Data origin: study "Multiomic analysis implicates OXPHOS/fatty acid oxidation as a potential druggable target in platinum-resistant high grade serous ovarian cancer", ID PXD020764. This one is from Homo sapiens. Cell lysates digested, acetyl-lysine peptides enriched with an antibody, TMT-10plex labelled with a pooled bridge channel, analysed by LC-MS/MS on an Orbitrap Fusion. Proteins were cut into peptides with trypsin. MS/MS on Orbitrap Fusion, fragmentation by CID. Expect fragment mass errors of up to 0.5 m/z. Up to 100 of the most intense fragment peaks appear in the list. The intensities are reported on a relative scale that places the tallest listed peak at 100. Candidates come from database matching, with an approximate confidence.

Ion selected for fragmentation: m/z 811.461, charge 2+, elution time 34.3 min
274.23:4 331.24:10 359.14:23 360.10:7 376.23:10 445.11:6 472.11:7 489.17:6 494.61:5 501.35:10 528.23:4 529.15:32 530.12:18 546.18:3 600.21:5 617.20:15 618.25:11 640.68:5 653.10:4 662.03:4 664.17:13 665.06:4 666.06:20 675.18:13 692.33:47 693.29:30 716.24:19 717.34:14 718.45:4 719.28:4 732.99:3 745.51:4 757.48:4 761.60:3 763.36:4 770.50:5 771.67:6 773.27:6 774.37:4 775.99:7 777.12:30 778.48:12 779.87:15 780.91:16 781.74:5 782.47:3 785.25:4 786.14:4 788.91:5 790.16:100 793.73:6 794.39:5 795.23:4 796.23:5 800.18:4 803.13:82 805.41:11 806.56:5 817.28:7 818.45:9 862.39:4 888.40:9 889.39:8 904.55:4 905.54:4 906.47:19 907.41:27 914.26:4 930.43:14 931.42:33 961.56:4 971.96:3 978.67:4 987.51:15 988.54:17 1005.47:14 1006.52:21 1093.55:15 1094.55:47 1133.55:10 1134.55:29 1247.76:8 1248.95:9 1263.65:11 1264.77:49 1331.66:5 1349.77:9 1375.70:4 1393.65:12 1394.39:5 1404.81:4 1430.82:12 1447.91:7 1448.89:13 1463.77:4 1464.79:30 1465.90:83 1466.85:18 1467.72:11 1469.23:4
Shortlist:
1) (+229.16)-EK(+42.01)YLTVQNTVR 0.99
Modified residues: a TMT 6/10/11-plex tag on the N-terminus and acetylation on K2
Chemical formula: C69[13C]4H121N18[15N]O22
Monoisotopic mass: 1620.9038 Da
Share of listed intensity explained: 25%
Cleavages seen: 9 of 10
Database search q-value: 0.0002
Taxon: Homo sapiens
Measured neutral mass: 1620.907 Da
Residues whose order the peaks leave open: V10-R11
Annotated peaks: 692.33 b3 | 529.15 b2 | 359.14 b1 | 906.47 b5 | 716.24 y6 | 988.54 b6-NH3 | 987.51 b6-H2O | 1093.55 y9 | 617.20 y5 | 930.43 y8 | 1005.47 b6 | 805.41 b4 | 1263.65 y10 | 501.35 a2 | 1133.55 b7 | 331.24 a1 | 888.40 b5-H2O | 1247.76 b8 | 472.11 y4-NH3 | 360.10 b1 iso1 | 489.17 y4 | 1331.66 b9-NH3 | 600.21 y5-NH3 | 806.56 b4 iso1 | 274.23 y2